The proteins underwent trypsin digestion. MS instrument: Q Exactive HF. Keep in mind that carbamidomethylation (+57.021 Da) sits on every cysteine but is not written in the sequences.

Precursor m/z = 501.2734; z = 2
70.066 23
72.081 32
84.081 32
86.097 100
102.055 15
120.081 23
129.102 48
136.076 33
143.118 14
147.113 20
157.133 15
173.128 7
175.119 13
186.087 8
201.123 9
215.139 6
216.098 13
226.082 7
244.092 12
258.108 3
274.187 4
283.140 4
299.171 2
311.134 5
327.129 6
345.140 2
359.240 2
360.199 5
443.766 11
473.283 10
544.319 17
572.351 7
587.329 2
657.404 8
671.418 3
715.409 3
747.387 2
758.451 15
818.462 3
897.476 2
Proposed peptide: NETIANIAR (confidence 99%)
Modified residues: none
Precursor error: +2.1 ppm
Intensity explained: 41%
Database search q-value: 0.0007
Order not shown by the fragments: N1-E2, I7-A8
Peak identities:
immonium L/I 86.097
y5 544.319
y7 758.451
immonium E 102.055
y1 175.119
a2 216.098
b2 244.092
y4 473.283
y6 657.404
b2-H2O 226.082
b3-H2O 327.129
b3 345.140
int. IAN 299.171
y3 359.240